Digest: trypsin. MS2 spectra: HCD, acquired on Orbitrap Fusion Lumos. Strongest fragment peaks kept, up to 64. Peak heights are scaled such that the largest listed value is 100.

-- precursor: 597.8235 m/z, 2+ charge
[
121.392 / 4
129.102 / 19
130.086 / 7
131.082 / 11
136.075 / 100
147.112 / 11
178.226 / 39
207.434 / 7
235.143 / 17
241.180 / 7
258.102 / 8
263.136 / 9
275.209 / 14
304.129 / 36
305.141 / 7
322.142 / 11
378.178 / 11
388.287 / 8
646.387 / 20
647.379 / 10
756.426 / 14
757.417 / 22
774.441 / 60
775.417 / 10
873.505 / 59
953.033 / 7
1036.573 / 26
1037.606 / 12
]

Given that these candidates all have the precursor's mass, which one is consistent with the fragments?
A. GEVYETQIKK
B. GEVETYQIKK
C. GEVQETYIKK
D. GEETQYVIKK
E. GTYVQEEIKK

GTYVQEEIKK, listed as E. Matched b and y ions by option: 3 for A, 3 for B, 3 for C, 3 for D and 8 for E.

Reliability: firm, 99%
Peak labels: 129.10 is y1-H2O, 130.09 is y1-NH3, 131.08 is a2, 136.08 is immonium Y, 147.11 is y1, 275.21 is y2, 304.13 is b3-H2O, 322.14 is b3, 388.29 is y3, 646.39 is y5, 756.43 is y6-H2O, 757.42 is y6-NH3, 774.44 is y6, 873.51 is y7, 1036.57 is y8